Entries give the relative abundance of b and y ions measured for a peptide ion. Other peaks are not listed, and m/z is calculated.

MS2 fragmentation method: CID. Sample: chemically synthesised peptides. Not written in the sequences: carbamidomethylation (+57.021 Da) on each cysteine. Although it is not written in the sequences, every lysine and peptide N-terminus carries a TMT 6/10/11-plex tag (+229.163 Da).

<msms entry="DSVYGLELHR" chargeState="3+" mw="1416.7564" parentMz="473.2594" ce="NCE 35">
<masses>156.593 175.119 213.135 277.656 312.178 334.198 345.197 362.709 425.262 432.229 444.240 493.775 531.298 537.291 554.305 622.330 667.389 694.361 724.410 751.382 864.466 887.473 993.509 1106.593</masses>
<heights>200 1100 500 600 3101 2200 200 4299 6699 1700 5200 100 10000 500 9199 2100 1700 3201 4600 7700 1500 700 900 400</heights>
<ann>"y2^2" "y1" "y3^2" "y4^2" "y2" "y5^2" "b1" "y6^2" "y3" "b2" "y7^2" "y8^2" "b3" "y9^2" "y4" "b9^2" "y5" "b4" "y6" "b5" "b6" "y7" "b7" "b8"</ann>
</msms>

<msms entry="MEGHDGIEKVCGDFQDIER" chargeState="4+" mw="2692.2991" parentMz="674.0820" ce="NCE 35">
<masses>304.162 330.669 342.670 361.211 400.184 404.203 417.246 428.695 485.237 490.253 518.950 532.273 547.275 549.758 570.243 572.293 591.301 613.315 619.777 629.643 632.323 660.331 678.666 684.334 716.351 721.352 728.387 759.694 777.921 778.372 797.389 798.406 799.361 807.400 840.403 856.382 857.936 862.927 886.447 919.469 922.427 943.961 947.980 969.466 979.448 1005.494 1017.495 1139.479 1238.547</masses>
<heights>200 100 1801 400 4900 200 2100 7900 4900 3301 6401 1500 3301 1899 600 3401 800 200 100 6401 100 1300 400 1200 600 1200 1500 5200 800 1400 400 4199 1899 2400 1700 400 400 10000 300 2200 700 700 7900 200 2400 6001 200 2200 700</heights>
<ann>"y2" "y5^2" "b4^2" "b1" "b5^2" "y6^2" "y3" "b6^2" "b7^2" "b2" "b10^3" "y4" "b3" "b8^2" "y9^2" "b11^3" "b12^3" "y13^3" "y10^2" "b13^3" "y14^3" "y5" "b14^3" "b4" "y16^3" "b15^3" "b9^2" "b16^3" "b10^2" "y18^3" "b17^3" "y11^2" "b5" "y6" "b18^3" "b6" "b11^2" "y12^2" "b12^2" "y13^2" "y7" "b13^2" "y14^2" "b7" "y8" "y15^2" "b14^2" "y9" "y10"</ann>
</msms>

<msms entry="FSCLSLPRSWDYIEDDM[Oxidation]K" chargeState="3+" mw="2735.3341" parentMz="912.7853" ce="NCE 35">
<masses>523.311 638.338 639.347 789.900 824.417 871.432 927.974 937.501 992.495 1050.009 1107.522 1158.555 1180.559</masses>
<heights>1875 1250 625 10000 1250 1250 625 1250 1875 6250 9375 3750 1250</heights>
<ann>"y2" "y3" "b9^2" "b11^2" "b5" "b12^2" "b13^2" "b6" "b14^2" "b15^2" "b16^2" "y7" "y17^2"</ann>
</msms>

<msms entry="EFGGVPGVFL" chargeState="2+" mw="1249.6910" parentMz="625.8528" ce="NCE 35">
<masses>279.170 532.313 719.393 873.467 972.535</masses>
<heights>1700 9199 10000 200 3201</heights>
<ann>"y2" "y5" "b5" "b7" "b8"</ann>
</msms>

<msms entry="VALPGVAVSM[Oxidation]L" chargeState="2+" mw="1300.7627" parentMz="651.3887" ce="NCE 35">
<masses>279.137 329.239 366.169 400.276 465.238 513.360 536.275 610.413 635.343 667.434 766.502 789.417 837.540 902.502 936.608 973.539 1023.640</masses>
<heights>1300 300 5498 1200 2200 8301 5498 600 400 400 8101 6299 4600 800 10000 200 2300</heights>
<ann>"y2" "b1" "y3" "b2" "y4" "b3" "y5" "b4" "y6" "b5" "b6" "y8" "b7" "y9" "b8" "y10" "b9"</ann>
</msms>

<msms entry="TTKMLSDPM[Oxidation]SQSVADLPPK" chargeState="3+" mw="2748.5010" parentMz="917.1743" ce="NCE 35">
<masses>285.694 331.218 376.276 395.265 460.786 473.328 517.328 528.319 560.844 570.381 618.357 666.883 683.465 709.382 740.401 757.908 783.917 789.523 798.492 815.421 847.947 858.937 869.529 891.463 920.564 940.997 968.598 976.515 1034.029 1055.630 1090.571 1120.680 1139.097 1235.707 1270.720 1514.809</masses>
<heights>200 200 3401 100 200 1300 200 900 500 7998 8999 200 3101 100 300 400 300 200 1300 600 700 200 3000 1500 100 1899 600 2100 8901 600 10000 300 400 3000 100 900</heights>
<ann>"y3^2" "b1" "y1" "b3^2" "b4^2" "y2" "b5^2" "y8^2" "b6^2" "y3" "b7^2" "b8^2" "y4" "y11^2" "b9^2" "y12^2" "b10^2" "b3" "y5" "y13^2" "b11^2" "y14^2" "y6" "b12^2" "b4" "b13^2" "y7" "b14^2" "b15^2" "y8" "b16^2" "b6" "b17^2" "b7" "y10" "y12"</ann>
</msms>

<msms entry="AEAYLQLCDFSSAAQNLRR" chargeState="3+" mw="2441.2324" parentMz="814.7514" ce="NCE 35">
<masses>301.207 343.706 379.225 414.744 430.250 444.304 458.260 501.287 558.347 575.310 632.823 664.350 686.406 712.839 757.443 769.381 777.434 828.480 833.410 889.952 905.493 915.512 971.484 1002.544 1007.002 1018.577 1071.523 1134.568 1149.612 1178.608 1293.635 1440.703</masses>
<heights>600 200 200 200 1400 200 300 2500 200 10000 600 5698 200 500 400 1200 3601 300 300 700 5298 200 1700 300 3401 2500 2200 5200 1000 500 4800 200</heights>
<ann>"b1" "y5^2" "y6^2" "y7^2" "b2" "y3" "y8^2" "b3" "y4" "y10^2" "y11^2" "b4" "y5" "y12^2" "y6" "y13^2" "b5" "y7" "y14^2" "y15^2" "b6" "y8" "y16^2" "y9" "y17^2" "b7" "y18^2" "b18^2" "y10" "b8" "b9" "b10"</ann>
</msms>

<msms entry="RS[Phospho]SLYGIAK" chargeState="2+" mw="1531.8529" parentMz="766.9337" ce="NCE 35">
<masses>376.276 377.197 386.271 447.313 458.728 487.239 490.803 543.781 553.270 560.397 574.302 579.299 617.418 640.302 753.386 780.482 893.566 916.449 973.471 980.598 1086.555 1147.596 1157.592</masses>
<heights>8599 1600 6201 7798 100 300 300 700 300 2700 300 1100 10000 3601 2000 6401 5000 5498 1801 8999 5200 2800 5698</heights>
<ann>"y1" "b4^2" "b1" "y2" "b5^2" "b6^2" "y7^2" "b7^2" "b2" "y3" "y8^2" "b8^2" "y4" "b3" "b4" "y5" "y6" "b5" "b6" "y7" "b7" "y8" "b8"</ann>
</msms>

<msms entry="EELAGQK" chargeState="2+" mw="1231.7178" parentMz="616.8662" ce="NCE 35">
<masses>359.213 373.242 376.276 437.763 488.255 504.334 561.356 601.339 632.393 672.377 729.398 745.477 857.457 874.520</masses>
<heights>4700 300 6299 200 9800 1899 10000 7900 7598 7002 2000 7500 3999 6201</heights>
<ann>"b1" "y5^2" "y1" "y6^2" "b2" "y2" "y3" "b3" "y4" "b4" "b5" "y5" "b6" "y6"</ann>
</msms>

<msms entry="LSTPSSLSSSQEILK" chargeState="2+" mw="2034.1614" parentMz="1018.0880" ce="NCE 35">
<masses>343.254 376.276 430.286 489.360 531.334 602.444 628.387 715.419 731.486 752.925 802.451 803.448 846.964 859.545 915.535 946.577 1002.567 1033.609 1089.599 1120.641 1176.631 1233.725 1304.690 1320.757 1407.789 1433.732 1504.842 1546.816 1605.890 1659.900 1692.922</masses>
<heights>2300 3799 2200 3000 4199 2500 100 900 1300 600 2100 700 400 1100 2800 1801 1899 1801 1000 4500 700 1500 900 1400 700 2700 10000 2500 1500 2800 3101</heights>
<ann>"b1" "y1" "b2" "y2" "b3" "y3" "b4" "b5" "y4" "y12^2" "b6" "y13^2" "y14^2" "y5" "b7" "y6" "b8" "y7" "b9" "y8" "b10" "y9" "b11" "y10" "y11" "b12" "y12" "b13" "y13" "b14" "y14"</ann>
</msms>

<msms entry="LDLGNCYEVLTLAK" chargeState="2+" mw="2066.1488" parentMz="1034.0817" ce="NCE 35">
<masses>343.254 376.276 447.313 458.281 560.397 571.365 628.387 661.445 663.370 720.392 742.430 774.529 862.958 873.597 902.460 1002.640 1065.524 1165.703 1194.566 1293.635 1325.734 1406.719 1439.777 1496.798 1507.766 1609.882 1620.850 1691.888 1724.909</masses>
<heights>900 3999 4600 10000 3601 1899 1801 6499 100 100 2800 5898 200 3999 2800 3201 1899 2400 8398 6299 2100 5898 1300 4099 1500 5801 1300 2400 2300</heights>
<ann>"b1" "y1" "y2" "b2" "y3" "b3" "b4" "y4" "y9^2" "y10^2" "b5" "y5" "y13^2" "y6" "b6" "y7" "b7" "y8" "b8" "b9" "y9" "b10" "y10" "y11" "b11" "y12" "b12" "b13" "y13"</ann>
</msms>